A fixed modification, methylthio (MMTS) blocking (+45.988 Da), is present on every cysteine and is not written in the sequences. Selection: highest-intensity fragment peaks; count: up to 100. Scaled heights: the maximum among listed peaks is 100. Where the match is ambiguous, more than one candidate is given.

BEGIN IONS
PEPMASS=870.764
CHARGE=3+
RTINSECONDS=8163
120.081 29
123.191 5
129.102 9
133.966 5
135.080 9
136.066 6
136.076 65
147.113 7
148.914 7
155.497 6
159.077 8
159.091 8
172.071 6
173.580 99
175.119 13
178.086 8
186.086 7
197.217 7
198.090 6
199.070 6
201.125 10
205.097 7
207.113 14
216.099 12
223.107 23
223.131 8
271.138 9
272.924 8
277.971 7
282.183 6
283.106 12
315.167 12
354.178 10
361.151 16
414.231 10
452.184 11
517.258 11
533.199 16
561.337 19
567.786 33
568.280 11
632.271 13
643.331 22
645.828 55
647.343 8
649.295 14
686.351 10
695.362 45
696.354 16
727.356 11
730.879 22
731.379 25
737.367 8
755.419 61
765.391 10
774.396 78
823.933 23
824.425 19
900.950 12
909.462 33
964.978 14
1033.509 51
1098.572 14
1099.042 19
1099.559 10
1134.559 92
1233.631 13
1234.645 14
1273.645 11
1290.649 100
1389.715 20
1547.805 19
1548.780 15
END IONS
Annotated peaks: y1 +K 147.113 | y10 1290.649 | y10^2 645.828 | y11 +V 1389.715 | y11^2 695.362 | b10 1134.559 | b10^2 567.786 | y6-17 737.367 | y11-18^2 686.351 | Imm-F 120.081
Top candidate: ELSDLVSICKSVQHRDFELSMK (60%); something unlisted (40%)
Neutral mass: 2609.270 Da

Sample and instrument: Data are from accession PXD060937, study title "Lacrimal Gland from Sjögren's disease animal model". Organism: Mus musculus. The sample: material: lacrimal gland; strain: NOR/LtJ (NOD-derived); health: Sjögren's disease model (dry eye); time: 38 weeks of age; extract: urea lysate, S-Trap tryptic digest. The protein sample was treated with trypsin for digestion. Measured on Orbitrap Fusion ETD (HCD).